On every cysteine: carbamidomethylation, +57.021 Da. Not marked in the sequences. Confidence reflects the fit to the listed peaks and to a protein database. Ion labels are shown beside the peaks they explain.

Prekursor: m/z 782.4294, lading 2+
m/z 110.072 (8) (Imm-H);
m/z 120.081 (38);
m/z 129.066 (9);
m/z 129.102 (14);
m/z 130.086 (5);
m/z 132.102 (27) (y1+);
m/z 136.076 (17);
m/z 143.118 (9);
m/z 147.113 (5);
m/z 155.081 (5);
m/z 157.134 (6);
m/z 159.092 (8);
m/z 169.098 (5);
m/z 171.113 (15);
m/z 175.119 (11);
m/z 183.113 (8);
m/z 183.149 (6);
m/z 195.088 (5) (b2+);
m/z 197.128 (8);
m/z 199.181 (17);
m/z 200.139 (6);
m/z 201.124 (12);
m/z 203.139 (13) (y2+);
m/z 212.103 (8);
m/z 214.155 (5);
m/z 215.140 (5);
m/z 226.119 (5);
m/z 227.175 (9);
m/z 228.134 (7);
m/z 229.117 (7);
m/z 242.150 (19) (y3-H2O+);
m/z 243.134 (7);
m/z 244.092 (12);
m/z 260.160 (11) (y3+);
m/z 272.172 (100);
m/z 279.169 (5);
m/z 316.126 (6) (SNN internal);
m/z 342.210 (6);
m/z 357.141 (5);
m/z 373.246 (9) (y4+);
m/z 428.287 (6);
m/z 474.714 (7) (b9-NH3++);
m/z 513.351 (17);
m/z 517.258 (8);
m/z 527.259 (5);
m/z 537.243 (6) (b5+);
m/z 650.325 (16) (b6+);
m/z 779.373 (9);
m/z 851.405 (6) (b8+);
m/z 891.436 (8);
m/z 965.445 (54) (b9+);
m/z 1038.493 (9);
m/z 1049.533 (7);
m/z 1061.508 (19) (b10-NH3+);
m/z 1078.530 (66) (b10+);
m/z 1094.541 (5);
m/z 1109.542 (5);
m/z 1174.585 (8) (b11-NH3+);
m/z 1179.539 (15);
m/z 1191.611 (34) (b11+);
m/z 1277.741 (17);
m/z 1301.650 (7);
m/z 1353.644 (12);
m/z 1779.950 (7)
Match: GHLDNISNNLLIGAI (high, 99%)
Molecular formula: C68H114N20O22; Calculated mass: 1562.8417 Da; Matched intensity: 38%; Bond coverage: 10 of 14; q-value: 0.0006; Protein: Aconitate hydratase, mitochondrial (Aco2, Q99KI0); Location: 608-622; Organism: Mus musculus; Peptide ends: one end was not made by the enzyme

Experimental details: The sample was obtained from Mus musculus. Conditions of this sample: strain: NOD; material: pancreatic islets. Digestion was done with trypsin. MS instrument: timsTOF. The peak lists were processed by MaxQuant, which moves fragments of known charge to their 1+ m/z.